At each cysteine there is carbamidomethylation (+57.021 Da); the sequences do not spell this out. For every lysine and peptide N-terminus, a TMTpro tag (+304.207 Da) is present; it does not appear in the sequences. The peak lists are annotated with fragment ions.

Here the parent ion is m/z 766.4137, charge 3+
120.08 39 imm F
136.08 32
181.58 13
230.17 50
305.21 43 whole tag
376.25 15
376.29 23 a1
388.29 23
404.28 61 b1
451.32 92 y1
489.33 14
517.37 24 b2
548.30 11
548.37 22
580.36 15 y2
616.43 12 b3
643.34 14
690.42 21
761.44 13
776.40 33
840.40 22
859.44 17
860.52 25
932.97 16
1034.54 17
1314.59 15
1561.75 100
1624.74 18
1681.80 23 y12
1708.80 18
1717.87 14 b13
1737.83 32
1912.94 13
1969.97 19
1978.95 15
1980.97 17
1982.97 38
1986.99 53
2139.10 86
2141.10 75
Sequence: VLVGANFEEVAFDEK plus a sodium ion in place of a proton (+21.982 Da), site not determined
P(correct): 40%

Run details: Taxonomy: Mus musculus. Cell lysis in SDS/TEAB, S-trap trypsin digestion, TMTpro labelling, basic pH fractionation into 12 concatenated fractions; part analysed as total proteome, rest Fe-NTA phosphopeptide enriched; nanoLC C18 120 min gradient, Orbitrap Eclipse DDA. The sample: material: chondrocytes; extract: total protein (unenriched); fraction: 04. Peptides were generated by digestion with trypsin.